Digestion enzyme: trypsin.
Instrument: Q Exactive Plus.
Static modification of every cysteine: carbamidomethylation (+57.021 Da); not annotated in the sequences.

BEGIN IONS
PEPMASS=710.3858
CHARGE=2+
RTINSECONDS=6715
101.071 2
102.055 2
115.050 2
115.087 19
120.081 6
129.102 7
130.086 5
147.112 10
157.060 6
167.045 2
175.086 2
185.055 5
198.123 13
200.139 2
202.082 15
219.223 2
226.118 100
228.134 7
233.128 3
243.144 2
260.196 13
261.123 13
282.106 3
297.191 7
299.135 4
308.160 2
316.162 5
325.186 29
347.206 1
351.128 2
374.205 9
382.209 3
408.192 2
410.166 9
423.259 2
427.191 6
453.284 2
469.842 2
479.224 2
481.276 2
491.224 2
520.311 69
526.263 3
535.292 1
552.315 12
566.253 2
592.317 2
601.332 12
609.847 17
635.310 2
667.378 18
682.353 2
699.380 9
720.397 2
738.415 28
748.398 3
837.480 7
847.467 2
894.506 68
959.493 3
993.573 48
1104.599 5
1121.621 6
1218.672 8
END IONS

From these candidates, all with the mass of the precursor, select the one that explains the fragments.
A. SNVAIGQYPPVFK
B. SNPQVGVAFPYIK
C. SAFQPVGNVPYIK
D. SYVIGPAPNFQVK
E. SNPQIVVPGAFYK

Answer: B

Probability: 99%
What each peak is: 147.11 y1, 260.20 y2, 423.26 y3, 520.31 y4, 667.38 y5, 738.42 y6, 837.48 y7, 894.51 y8, 993.57 y9, 1121.62 y10, 1218.67 y11, 609.85 y11^2+, 202.08 b2, 299.14 b3, 427.19 b4, 526.26 b5, 682.35 b7, 129.10 y1-H2O, 130.09 y1-NH3, 1104.60 y10-NH3, 601.33 y11-NH3^2+, 185.06 b2-NH3, 282.11 b3-NH3, 410.17 b4-NH3, 566.25 b6-NH3, 198.12 internal-PQ-CO, 200.14 internal-QV-CO, 226.12 internal-PQ, 228.13 internal-QV, 233.13 internal-PY-CO, 261.12 internal-PY, 325.19 internal-PQV, 374.21 internal-PYI, 382.21 internal-PQVG, 408.19 internal-FPY, 479.22 internal-AFPY, 481.28 internal-PQVGV, 552.32 internal-PQVGVA, 101.07 imm. Q, 120.08 imm. F